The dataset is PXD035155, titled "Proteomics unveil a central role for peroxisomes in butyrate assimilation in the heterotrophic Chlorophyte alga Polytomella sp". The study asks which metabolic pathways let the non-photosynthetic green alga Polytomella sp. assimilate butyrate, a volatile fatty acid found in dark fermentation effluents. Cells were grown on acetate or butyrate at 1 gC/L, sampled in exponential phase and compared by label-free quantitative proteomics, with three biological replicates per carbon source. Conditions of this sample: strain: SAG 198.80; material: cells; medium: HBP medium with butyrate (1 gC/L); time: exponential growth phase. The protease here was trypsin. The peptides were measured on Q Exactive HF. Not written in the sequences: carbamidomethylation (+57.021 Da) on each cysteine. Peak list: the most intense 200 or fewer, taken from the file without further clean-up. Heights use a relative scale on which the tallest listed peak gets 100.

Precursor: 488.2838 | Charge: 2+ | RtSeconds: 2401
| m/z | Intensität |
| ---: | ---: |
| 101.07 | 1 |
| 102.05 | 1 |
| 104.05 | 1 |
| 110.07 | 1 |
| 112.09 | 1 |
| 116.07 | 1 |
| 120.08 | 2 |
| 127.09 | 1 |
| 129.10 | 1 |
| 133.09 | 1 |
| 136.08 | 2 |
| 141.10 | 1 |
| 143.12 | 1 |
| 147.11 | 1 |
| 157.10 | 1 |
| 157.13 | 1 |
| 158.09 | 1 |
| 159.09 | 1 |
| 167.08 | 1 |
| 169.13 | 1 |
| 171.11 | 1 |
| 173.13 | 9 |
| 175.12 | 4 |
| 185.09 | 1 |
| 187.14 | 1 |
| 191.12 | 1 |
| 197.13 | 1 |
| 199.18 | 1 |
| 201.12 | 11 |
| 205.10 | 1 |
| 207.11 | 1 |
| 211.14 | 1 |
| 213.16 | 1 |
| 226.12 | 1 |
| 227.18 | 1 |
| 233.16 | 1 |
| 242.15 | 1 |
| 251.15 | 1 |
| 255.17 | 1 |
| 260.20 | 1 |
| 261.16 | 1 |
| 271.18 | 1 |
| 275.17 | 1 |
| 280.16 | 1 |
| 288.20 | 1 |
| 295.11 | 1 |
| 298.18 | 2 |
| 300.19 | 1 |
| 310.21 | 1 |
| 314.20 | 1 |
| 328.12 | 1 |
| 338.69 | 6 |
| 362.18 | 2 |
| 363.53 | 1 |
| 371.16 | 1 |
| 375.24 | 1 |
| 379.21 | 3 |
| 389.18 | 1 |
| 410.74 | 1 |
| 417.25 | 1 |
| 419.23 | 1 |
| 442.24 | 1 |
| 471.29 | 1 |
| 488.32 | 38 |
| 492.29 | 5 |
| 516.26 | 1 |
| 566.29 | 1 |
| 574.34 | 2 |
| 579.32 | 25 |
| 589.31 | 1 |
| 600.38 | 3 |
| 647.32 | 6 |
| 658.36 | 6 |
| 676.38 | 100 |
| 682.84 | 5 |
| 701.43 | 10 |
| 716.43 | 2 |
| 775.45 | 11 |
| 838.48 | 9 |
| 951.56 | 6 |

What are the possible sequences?
SLVPSIFGR, probability 99%

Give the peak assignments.
112.09 imm. R-NH3, 120.08 imm. F, 157.10 int(PS-CO), 158.09 y1-NH3, 167.08 int(PS-H2O), 169.13 int(VP-CO), 173.13 a2, 175.12 y1, 185.09 int(PS), 197.13 int(VP), 201.12 b2, 205.10 int(FG), 213.16 int(LV), 233.16 int(IF-CO), 261.16 int(IF), 280.16 int(PSI-H2O), 298.18 int(PSI), 300.19 b3, 310.21 int(LVP), 338.69 y6^2, 362.18 y3-NH3, 379.21 y3, 492.29 y4, 579.32 y5, 658.36 y6-H2O, 676.38 y6, 775.45 y7